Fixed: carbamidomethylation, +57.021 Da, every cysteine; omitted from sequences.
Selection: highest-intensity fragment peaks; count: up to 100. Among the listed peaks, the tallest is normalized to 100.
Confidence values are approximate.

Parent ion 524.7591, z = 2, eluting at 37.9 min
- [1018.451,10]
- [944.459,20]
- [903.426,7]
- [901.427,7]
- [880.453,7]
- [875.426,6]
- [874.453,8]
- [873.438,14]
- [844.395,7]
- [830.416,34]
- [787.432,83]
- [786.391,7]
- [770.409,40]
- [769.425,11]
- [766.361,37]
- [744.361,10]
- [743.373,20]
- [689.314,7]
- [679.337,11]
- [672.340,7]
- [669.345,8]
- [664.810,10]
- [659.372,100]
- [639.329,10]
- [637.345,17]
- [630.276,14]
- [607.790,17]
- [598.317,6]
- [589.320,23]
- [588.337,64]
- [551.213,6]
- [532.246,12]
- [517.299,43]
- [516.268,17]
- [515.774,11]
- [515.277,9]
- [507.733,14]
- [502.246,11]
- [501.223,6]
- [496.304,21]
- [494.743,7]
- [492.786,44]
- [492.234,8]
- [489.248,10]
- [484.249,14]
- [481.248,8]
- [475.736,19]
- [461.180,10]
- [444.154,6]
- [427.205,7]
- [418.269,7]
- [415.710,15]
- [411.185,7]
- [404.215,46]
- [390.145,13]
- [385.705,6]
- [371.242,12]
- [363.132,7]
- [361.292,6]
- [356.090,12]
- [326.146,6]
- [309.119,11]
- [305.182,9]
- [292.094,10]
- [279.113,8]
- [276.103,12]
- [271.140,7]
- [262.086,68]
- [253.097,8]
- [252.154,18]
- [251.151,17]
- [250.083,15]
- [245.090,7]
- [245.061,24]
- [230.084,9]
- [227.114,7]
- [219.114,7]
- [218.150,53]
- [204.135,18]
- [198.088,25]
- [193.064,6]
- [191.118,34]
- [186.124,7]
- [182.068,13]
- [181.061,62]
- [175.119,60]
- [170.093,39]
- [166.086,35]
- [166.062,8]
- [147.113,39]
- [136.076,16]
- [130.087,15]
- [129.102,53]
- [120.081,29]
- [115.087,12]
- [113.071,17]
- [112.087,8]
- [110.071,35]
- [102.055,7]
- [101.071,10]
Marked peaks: 147.113 (y1), 218.150 (y2), 404.215 (y4), 517.299 (y5), 588.337 (y6), 659.372 (y7), 787.432 (y8), 262.086 (b2), 390.145 (b3), 461.180 (b4), 129.102 (y1-H2O), 130.087 (y1-NH3), 769.425 (y8-H2O), 770.409 (y8-NH3), 385.705 (y8-NH3^2+), 198.088 (b2-CH4SO), 245.061 (b2-NH3), 326.146 (b3-CH4SO), 444.154 (b4-NH3), 271.140 (int. QAA), 101.071 (Imm-Q), 102.055 (Imm-E)
Top candidate: NM[Oxidation]QAALGEAK
Reliability: 99%
Modifications: oxidation on M2; Theoretical neutral mass: 1047.5019 Da; Explained intensity: 39%; Cleavages seen: 7 of 9; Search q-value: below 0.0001; Precursor neutral mass: 1047.504 Da; Residues the ladder does not order: N1-M2, G7-E8

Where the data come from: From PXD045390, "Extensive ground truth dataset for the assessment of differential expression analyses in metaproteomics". Enzymatic digestion was performed using trypsin. The instrument was Orbitrap Exploris 480, and the fragmentation method was HCD.